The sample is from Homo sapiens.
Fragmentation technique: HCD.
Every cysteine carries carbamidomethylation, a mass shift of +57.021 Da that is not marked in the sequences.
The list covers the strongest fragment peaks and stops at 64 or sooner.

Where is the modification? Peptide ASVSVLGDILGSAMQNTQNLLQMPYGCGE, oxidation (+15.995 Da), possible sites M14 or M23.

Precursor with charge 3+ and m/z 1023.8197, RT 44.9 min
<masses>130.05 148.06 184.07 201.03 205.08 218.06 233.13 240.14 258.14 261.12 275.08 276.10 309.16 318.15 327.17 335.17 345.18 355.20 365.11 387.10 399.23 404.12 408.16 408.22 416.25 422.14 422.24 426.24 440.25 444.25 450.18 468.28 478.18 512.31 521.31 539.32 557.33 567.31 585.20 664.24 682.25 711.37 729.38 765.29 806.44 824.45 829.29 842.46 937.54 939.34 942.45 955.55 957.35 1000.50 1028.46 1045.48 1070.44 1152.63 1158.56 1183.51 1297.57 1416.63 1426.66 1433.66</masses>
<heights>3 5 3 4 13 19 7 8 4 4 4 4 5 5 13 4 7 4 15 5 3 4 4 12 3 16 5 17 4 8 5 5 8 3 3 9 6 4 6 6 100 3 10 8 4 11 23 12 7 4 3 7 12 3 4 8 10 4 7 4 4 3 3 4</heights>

ion(s): y7 at 829.29, y8 at 957.35 and y9 at 1070.44 | fits: M23 | does not fit: M14. The site of modification is M23; the peptide is ASVSVLGDILGSAMQNTQNLLQM(+15.99)PYGCGE.

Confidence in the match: almost certain
What each peak is: 130.05: y1-H2O, 148.06: y1, 205.08: y2, 218.06: internal GC, 233.13: internal PY-CO, 240.14: b3-H2O, 258.14: b3, 261.12: internal PY, 275.08: internal GCG, 276.10: internal QM(+15.99), 318.15: internal PYG, 327.17: b4-H2O, 345.18: b4, 365.11: y3, 399.23: internal LGDI, 404.12: y4-H2O, 408.16: internal M(+15.99)PY, 416.25: a5, 422.14: y4, 426.24: b5-H2O, 444.25: b5, 478.18: internal PYGC, 539.32: b6-H2O, 557.33: b6, 585.20: y5, 664.24: y6-H2O, 682.25: y6, 711.37: b8-H2O, 729.38: b8, 765.29: y7-CH4SO, 824.45: b9-H2O, 829.29: y7, 842.46: b9, 937.54: b10-H2O, 939.34: y8-H2O, 955.55: b10, 957.35: y8, 1070.44: y9, 1152.63: b13-H2O, 1183.51: y10, 1297.57: y11